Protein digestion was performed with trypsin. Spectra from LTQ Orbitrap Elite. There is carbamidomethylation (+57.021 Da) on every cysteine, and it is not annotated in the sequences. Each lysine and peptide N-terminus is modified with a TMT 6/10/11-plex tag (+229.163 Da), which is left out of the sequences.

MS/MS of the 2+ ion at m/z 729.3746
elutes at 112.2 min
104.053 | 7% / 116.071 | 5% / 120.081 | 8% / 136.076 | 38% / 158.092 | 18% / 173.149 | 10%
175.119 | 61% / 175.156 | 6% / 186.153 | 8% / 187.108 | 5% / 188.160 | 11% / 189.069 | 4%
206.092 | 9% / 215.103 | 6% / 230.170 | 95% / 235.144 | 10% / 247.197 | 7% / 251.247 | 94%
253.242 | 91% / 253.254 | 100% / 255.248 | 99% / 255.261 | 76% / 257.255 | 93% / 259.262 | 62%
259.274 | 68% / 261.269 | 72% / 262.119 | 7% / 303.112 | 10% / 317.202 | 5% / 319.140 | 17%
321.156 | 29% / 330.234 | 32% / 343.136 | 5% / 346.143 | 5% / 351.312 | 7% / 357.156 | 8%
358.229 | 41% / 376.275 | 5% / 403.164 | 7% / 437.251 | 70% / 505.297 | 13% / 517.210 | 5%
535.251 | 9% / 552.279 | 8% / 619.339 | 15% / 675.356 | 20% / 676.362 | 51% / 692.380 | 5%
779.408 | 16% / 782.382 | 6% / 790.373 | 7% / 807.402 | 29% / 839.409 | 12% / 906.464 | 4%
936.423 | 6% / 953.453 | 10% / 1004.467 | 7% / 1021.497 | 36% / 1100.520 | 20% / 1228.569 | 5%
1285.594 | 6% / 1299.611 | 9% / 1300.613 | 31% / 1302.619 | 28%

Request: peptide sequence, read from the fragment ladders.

Neutral precursor mass: 1456.735 Da, from m/z 729.3746 at charge 2+.

y fragments, read from the C-terminus, starting with one water and one proton (19.018):
y1 175.119: +156.101 = R
y3 437.251: +262.132 = tentatively V + Y, order unknown
y4 552.279: +115.028 = D
y6 782.382: +230.103 = tentatively E + T, or M + V, order unknown
y7 839.409: +57.027 = G
y8 953.453: +114.044 = N
y9 1100.520: +147.067 = F
Gap between the last y ion and the whole peptide (MH+): 357.22 = Q with the terminal +229.16

Stepping through the b ions from the N-terminus, beginning from a proton (1.007):
b1 358.229: +357.222 = Q with the terminal +229.16
b2 505.297: +147.068 = F
b3 619.339: +114.042 = N
b4 676.362: +57.023 = G
b5 807.402: +131.040 = M
b6 906.464: +99.062 = V
b7 1021.497: +115.033 = D
From the last b ion to the whole peptide (MH+, less water): 418.23 = a stretch of undetermined residues

From these steps alone: QFNGMVD<gap 262.132>R.

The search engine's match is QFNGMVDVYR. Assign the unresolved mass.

VY weighs 262.132, for the gap of 262.132.
Calculated mass 1456.734 Da; observed 1456.735 Da.

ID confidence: confident
Interpreted peaks: cleaved tag (230.170) | y3 (437.251) | y1 (175.119) | b4 (676.362) | b1 (358.229) | imm. Y (136.076) | b7 (1021.497) | a1 (330.234) | b5 (807.402) | y2-NH3 (321.156) | y9 (1100.520) | y1-NH3 (158.092) | int FNG (319.140) | a5 (779.408) | b3 (619.339) | b2 (505.297) | y7 (839.409) | y8 (953.453) | int NGM (303.112) | y4-NH3 (535.251) | y4 (552.279) | imm. F (120.081) | imm. M (104.053) | b7-NH3 (1004.467) | b5-NH3 (790.373) | int GMVD (403.164) | y6 (782.382) | y8-NH3 (936.423) | int MVD (346.143) | b6 (906.464)